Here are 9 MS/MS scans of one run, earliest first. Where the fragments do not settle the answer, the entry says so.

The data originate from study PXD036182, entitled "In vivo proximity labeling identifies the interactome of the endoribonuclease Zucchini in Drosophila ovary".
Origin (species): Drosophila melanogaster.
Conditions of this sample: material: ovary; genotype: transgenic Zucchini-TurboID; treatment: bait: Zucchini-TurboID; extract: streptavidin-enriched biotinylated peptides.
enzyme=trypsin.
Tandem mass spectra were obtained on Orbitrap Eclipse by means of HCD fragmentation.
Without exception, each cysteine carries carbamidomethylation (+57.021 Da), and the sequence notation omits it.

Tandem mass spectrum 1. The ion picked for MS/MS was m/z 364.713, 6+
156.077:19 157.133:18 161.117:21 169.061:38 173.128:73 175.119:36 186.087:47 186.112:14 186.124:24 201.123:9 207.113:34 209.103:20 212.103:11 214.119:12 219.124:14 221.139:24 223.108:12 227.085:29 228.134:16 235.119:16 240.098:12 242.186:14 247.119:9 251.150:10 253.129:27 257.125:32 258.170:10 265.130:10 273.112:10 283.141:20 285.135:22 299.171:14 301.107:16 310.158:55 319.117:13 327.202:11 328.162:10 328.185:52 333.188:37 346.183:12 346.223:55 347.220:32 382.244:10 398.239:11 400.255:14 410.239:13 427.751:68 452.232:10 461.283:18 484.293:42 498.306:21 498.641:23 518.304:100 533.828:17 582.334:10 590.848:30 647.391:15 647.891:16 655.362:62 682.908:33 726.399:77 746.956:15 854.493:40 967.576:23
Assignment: GQAAYSIKAINVLKAHGKSAR
How sure: almost certain, 99%
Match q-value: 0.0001; Measured neutral mass: 2182.234 Da
Peak annotations:
169.061	b2-NH3
173.128	int(SI-CO)
175.119	y1
186.087	b2
186.124	int(GK)
201.123	int(SI)
209.103	int(AH)
214.119	int(NV)
219.124	y6^3
228.134	int(IN)
240.098	b3-NH3
242.186	int(IK)
257.125	b3
299.171	int(AIN)
327.202	int(INV)
328.162	b4
328.185	y6^2
333.188	y3
398.239	int(AINV)
400.255	int(SIKA)
427.751	y8^2
461.283	y4
484.293	y9^2
498.306	y14^3
498.641	y14^3+i
518.304	y5
533.828	y10^2
582.334	y11-NH3^2
590.848	y11^2
647.391	y12^2
647.891	y12^2+i
655.362	y6
682.908	y13^2
726.399	y7
746.956	y14^2
854.493	y8
967.576	y9

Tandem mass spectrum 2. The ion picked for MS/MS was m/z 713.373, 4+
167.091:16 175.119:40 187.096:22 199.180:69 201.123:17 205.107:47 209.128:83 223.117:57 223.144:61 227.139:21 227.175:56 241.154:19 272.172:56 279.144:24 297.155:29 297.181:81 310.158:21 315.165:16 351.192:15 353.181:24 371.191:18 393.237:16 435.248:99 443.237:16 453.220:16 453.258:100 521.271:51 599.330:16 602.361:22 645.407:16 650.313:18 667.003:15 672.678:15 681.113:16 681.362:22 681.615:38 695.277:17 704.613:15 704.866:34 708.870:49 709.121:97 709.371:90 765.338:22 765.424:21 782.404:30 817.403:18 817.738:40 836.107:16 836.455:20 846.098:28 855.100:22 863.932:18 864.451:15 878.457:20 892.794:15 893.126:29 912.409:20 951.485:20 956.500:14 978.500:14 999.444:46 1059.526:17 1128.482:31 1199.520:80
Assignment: EAQELGRRAIYHATFRDAYSGGIIR
How sure: highly likely, 90%
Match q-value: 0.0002; Measured neutral mass: 2849.463 Da
Peak annotations:
175.119	y1
602.361	y6
681.113	y24^4
681.362	y24^4+i
681.615	y24^4+2i
704.866	y13-H2O^2
708.870	precursor-H2O^4
709.121	precursor-NH3^4
709.371	precursor-NH3^4+i
765.424	y7
782.404	y14^2
817.403	b22^3
817.738	b22^3+i
836.455	y8
855.100	b23^3
863.932	y15^2
892.794	b24^3
893.126	b24^3+i
951.485	y9

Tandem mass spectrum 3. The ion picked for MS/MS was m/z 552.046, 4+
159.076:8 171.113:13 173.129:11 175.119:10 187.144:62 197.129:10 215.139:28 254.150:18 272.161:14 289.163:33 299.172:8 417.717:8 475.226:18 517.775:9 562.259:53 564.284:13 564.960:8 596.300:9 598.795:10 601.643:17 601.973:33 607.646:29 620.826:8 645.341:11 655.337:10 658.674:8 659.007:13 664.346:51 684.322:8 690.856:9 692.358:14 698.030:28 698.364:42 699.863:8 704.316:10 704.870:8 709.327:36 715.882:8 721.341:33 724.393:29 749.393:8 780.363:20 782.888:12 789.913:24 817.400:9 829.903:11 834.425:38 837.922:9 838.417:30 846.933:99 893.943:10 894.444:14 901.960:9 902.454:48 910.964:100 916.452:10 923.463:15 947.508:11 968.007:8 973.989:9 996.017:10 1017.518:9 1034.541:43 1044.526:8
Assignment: ITGIQNMGRTVSIICRGSNK
How sure: almost certain, 99%
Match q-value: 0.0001; Measured neutral mass: 2204.155 Da
Peak annotations:
159.076	int(TG)
171.113	int(GI)
187.144	a2
197.129	b2-H2O
215.139	b2
254.150	b3-H2O
272.161	b3
299.172	int(GIQ)
417.717	y7^2
517.775	y9^2
564.960	y15^3
607.646	y16^3
620.826	b12-H2O^2
645.341	y17^3
664.346	y18^3
698.030	y19^3
698.364	y19^3+i
704.316	y6-NH3
715.882	y13-NH3^2
721.341	y6
724.393	y13^2
789.913	y14^2
817.400	y7-NH3
834.425	y7
837.922	y15-H2O^2
838.417	y15-NH3^2
846.933	y15^2
901.960	y16-H2O^2
902.454	y16-NH3^2
910.964	y16^2
947.508	y8
996.017	y18^2
1017.518	y9-NH3
1034.541	y9

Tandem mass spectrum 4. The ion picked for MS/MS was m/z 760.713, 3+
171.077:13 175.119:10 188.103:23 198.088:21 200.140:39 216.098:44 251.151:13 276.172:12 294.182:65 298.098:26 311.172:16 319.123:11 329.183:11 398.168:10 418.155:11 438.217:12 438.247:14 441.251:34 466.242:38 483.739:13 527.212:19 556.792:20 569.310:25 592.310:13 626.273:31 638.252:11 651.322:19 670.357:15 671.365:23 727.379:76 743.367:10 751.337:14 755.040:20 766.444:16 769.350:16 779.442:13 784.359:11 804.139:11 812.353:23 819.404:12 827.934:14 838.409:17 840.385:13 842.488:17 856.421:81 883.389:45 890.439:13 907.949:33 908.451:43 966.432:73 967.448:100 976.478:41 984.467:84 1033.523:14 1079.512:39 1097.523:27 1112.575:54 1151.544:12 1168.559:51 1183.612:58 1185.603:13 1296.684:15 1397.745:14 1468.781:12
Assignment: NTLHCWATIAKQEGTGAFFK
How sure: almost certain, 99%
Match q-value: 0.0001; Measured neutral mass: 2279.117 Da
Peak annotations:
188.103	a2
198.088	b2-H2O
200.140	int(AK)
216.098	b2
251.151	int(LH)
276.172	y2-H2O
294.182	y2
298.098	int(HC)
311.172	b3-H2O
329.183	b3
398.168	b6-NH3^2
418.155	int(CWA)
438.247	a4
441.251	y3
466.242	b4
483.739	y9-H2O^2
556.792	y10^2
569.310	y5
592.310	y11^2
626.273	b5
651.322	y17^3
670.357	y6
727.379	y7
755.040	precursor-NH3^3
784.359	a6
812.353	b6
827.934	y15^2
838.409	y8-H2O
856.421	y8
883.389	b7
907.949	y16^2
908.451	y16^2+i
966.432	b8-H2O
967.448	y9-NH3
976.478	y17^2
1079.512	b9-H2O
1097.523	b9
1112.575	y10
1168.559	b10
1183.612	y11
1397.745	y13
1468.781	y14

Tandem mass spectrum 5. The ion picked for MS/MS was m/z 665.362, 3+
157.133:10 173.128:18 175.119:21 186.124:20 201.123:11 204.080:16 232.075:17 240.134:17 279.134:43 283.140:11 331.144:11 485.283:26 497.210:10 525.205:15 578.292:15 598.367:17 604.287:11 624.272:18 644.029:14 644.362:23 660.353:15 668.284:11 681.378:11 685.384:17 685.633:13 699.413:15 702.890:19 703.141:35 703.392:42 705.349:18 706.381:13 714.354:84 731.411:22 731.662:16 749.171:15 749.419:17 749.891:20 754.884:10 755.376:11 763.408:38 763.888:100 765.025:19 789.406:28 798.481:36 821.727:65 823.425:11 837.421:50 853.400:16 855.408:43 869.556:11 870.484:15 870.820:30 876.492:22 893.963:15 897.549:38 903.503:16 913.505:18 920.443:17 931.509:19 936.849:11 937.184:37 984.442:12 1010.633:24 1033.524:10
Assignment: TSLRGLAVVLMGKNTM(+15.99)MR
How sure: about even, 50%
Close rivals: TSLRGLAVVLMGKNTMM(+15.99)R [about even, 40%]
Measured neutral mass: 1993.064 Da
Peak annotations (top candidate):
175.119	y1
604.287	y5-CH4SO
644.029	precursor-CH4SO^3
644.362	precursor-CH4SO^3+i
668.284	y5
699.413	b7
789.406	y7-CH4SO
798.481	b8
853.400	y7
869.556	a9
897.549	b9
903.503	y16^2
920.443	y8-CH4SO
984.442	y8
1010.633	b10
1033.524	y9-CH4SO

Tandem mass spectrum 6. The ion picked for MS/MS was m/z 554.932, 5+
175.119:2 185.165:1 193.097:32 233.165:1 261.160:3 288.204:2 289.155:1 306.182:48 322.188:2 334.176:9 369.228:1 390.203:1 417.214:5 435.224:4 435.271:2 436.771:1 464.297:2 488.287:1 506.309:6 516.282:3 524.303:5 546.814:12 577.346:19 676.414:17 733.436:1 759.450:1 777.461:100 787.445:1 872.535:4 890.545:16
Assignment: VLQYKLQEPLLLLGKEKFAGVDIR
How sure: about even, 60%
Measured neutral mass: 2769.624 Da
Peak annotations:
175.119	y1
185.165	a2
288.204	y2

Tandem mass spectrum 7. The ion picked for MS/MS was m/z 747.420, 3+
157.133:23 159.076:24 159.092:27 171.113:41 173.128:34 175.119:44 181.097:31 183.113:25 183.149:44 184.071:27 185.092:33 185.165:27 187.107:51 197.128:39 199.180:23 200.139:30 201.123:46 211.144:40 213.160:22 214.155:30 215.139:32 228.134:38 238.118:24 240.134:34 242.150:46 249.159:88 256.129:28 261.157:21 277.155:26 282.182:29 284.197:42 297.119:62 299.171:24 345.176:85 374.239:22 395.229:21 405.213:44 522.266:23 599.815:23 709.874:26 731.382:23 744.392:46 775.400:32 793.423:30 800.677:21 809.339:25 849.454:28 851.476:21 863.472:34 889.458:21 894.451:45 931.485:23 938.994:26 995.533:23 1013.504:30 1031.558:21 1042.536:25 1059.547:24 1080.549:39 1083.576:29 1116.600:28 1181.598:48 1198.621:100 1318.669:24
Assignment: YIQLGLILQPEHAYQVLNK
How sure: highly likely, 90%
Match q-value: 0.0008; Measured neutral mass: 2239.238 Da
Peak annotations:
249.159	a2
261.157	y2
277.155	b2
374.239	y3
405.213	b3
599.815	y10^2
1181.598	y10-NH3
1198.621	y10

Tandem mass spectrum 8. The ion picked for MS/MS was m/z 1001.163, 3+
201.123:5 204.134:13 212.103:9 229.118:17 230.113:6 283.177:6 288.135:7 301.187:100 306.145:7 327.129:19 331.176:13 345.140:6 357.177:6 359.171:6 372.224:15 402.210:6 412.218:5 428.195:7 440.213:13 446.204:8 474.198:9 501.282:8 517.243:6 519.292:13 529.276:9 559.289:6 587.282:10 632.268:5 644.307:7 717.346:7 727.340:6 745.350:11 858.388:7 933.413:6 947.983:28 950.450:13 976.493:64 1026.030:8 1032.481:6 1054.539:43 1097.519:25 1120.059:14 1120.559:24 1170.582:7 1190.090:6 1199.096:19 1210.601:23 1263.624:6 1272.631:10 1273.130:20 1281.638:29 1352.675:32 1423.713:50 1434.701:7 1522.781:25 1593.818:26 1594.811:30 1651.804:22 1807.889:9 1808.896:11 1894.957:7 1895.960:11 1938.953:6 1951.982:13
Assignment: LDAGTFGTMGVGPGFAVAAALFCRDFAPGK
How sure: almost certain, 99%
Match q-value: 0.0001; Measured neutral mass: 3000.467 Da
Peak annotations:
201.123	a2
204.134	y2
212.103	int(GPG)
229.118	b2
230.113	int(AGT)
283.177	y3-H2O
288.135	int(MGV)
301.187	y3
306.145	int(GTF)
345.140	int(DAGT)
357.177	b4
359.171	int(GPGF)
372.224	y4
440.213	b5-H2O
519.292	y5
587.282	b6-H2O
644.307	b7-H2O
745.350	b8-H2O
933.413	b10-H2O
947.983	y18^2
950.450	y8
976.493	y19^2
1026.030	y20^2
1032.481	b11-H2O
1054.539	y21^2
1097.519	y9
1120.059	y22^2
1120.559	y22^2+i
1170.582	y23^2
1190.090	y24-H2O^2
1199.096	y24^2
1210.601	y10
1263.624	y11-H2O
1272.631	y25^2
1273.130	y25^2+i
1281.638	y11
1352.675	y12
1423.713	y13
1522.781	y14
1593.818	y15
1594.811	y15+i
1894.957	y18
1895.960	y18+i
1951.982	y19

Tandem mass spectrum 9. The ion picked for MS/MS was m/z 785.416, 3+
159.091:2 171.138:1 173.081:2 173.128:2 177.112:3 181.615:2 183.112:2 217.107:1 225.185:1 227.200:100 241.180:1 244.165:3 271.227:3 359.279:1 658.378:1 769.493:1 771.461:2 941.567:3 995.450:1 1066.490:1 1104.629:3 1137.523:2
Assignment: ILGQSDYSMAAIYGLIDSVLPK
How sure: highly likely, 90%
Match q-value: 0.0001; Measured neutral mass: 2353.226 Da
Peak annotations:
244.165	y2
658.378	y6
771.461	y7
941.567	y9
995.450	b9
1066.490	b10
1104.629	y10
1137.523	b11